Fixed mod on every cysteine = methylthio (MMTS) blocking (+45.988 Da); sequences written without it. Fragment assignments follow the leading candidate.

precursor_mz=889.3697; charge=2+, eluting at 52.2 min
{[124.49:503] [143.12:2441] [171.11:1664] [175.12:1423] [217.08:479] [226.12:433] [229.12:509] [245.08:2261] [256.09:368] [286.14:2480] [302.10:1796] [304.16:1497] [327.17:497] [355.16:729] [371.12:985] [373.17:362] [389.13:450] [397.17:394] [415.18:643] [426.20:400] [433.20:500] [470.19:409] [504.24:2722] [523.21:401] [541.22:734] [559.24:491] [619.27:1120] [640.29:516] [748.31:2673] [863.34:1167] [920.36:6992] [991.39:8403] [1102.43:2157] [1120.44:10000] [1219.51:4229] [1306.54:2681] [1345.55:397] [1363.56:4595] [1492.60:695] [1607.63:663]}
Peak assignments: 175.12 y1; 304.16 y2; 433.20 y3; 504.24 y4; 619.27 y5; 748.31 y6; 863.34 y7; 920.36 y8; 991.39 y9; 1120.44 y10; 1219.51 y11; 1306.54 y12; 1363.56 y13; 1492.60 y14; 1607.63 y15; 171.11 b2; 286.14 b3; 415.18 b4; 559.24 b6; 1345.55 b14; 1102.43 y10-H2O; 397.17 b4-H2O; 541.22 b6-H2O; 640.29 b7-H2O; 143.12 a2; 217.08 int(DE-CO); 229.12 int(LD); 245.08 int(DE); 302.10 int(DEG); 373.17 int(EGSV); 389.13 int(DEGS)
Proposed peptide: GLDEGSVEAGDEDAEER
Assignment confidence: 99%
Modifications: none | Elemental formula: C69H108N20O35 | Calculated mass: 1776.7286 Da | Error: -2.1 ppm | Share of listed intensity explained: 93% | Cleavages seen: 15 of 16 | Specificity: one end was not made by the enzyme | Order not fixed by the main ion series: G1-L2

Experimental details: Material from Marchantia polymorpha was analysed. Proteins were subjected to digestion with trypsin. Instrument: Orbitrap Exploris 480; fragmentation: HCD.